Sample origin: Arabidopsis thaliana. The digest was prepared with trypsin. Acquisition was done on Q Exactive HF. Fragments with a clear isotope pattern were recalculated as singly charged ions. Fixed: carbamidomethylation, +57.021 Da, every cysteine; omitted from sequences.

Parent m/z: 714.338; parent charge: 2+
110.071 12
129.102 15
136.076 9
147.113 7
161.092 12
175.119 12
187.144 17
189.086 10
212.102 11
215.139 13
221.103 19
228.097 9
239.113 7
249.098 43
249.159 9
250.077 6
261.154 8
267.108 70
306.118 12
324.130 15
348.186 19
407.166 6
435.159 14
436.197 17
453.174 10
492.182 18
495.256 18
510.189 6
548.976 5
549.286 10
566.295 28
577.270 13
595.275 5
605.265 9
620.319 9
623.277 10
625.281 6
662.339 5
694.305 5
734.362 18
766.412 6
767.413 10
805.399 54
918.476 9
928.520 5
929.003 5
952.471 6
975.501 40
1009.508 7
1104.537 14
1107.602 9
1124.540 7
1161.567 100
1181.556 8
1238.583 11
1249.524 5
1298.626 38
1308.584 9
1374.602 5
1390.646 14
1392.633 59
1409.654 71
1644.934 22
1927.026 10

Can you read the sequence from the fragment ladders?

Precursor at m/z 714.338 and 2+, hence neutral mass 1426.661 Da.

y fragments, read from the C-terminus, starting with one water and one proton (19.018):
y1 175.119: +156.101 = R
y3 436.197: +261.078 = a gap, perhaps C(+57.02) + T, or M(+15.99) + N
y4 549.286: +113.089 = L/I
y5 620.319: +71.033 = A
y6 734.362: +114.043 = N
y7 805.399: +71.037 = A
y8 918.476: +113.077 = L/I
y9 975.501: +57.025 = G
y10 1104.537: +129.036 = E
y11 1161.567: +57.030 = G
y12 1298.626: +137.059 = H
End of the y ladder to MH+: 129.04 = E

b series | from N-terminus | start H+ (1.007):
b2 267.108: +266.101 = a gap, perhaps E + H
b3 324.130: +57.022 = G
b4 453.174: +129.044 = E
b5 510.189: +57.015 = G
b6 623.277: +113.088 = L/I

Partial sequence: EHGEGLANAL[261.078 Da]R. Leu and Ile weigh the same, so both are written L.

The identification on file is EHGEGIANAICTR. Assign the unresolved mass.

261.078: C(cam)T, 261.078 by calculation
Whole peptide: calculated 1426.662 Da, measured 1426.661.

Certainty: 99%
Assigned peaks:
imm H	110.071
y1	175.119
a2	239.113
b2-18	249.098
b2	267.108
b3-18	306.118
b3	324.130
b4-18	435.159
y3	436.197
b4	453.174
b5-18	492.182
b5	510.189
y4	549.286
b6-18	605.265
y5	620.319
b6	623.277
y6	734.362
y7	805.399
y8	918.476
y9	975.501
y10	1104.537
y11	1161.567
y12	1298.626